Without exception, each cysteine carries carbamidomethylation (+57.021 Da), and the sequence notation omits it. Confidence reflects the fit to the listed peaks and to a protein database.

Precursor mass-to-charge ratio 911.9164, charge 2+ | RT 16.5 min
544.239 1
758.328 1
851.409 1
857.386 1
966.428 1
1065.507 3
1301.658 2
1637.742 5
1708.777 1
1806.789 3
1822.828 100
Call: NAKDDDVVDAEFEEVK
Confidence in the match: 0.90
PTMs: none
Molecular formula: C77H119N19O32
Theoretical neutral mass: 1821.8269 Da
Intensity explained: 96%
Bond coverage: 6 of 15
Neutral mass: 1821.818 Da
Termini: one end was not made by the enzyme
Order not fixed by the main ion series: K3-D5, D6-V7, A10-K16
Explained peaks: 1822.828 p | 1637.742 y14 | 1065.507 y9 | 966.428 y8 | 851.409 y7 | 544.239 b5 | 1708.777 y15 | 857.386 b8 | 758.328 b7

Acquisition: Protease: trypsin. Instrument for these spectra: timsTOF Pro.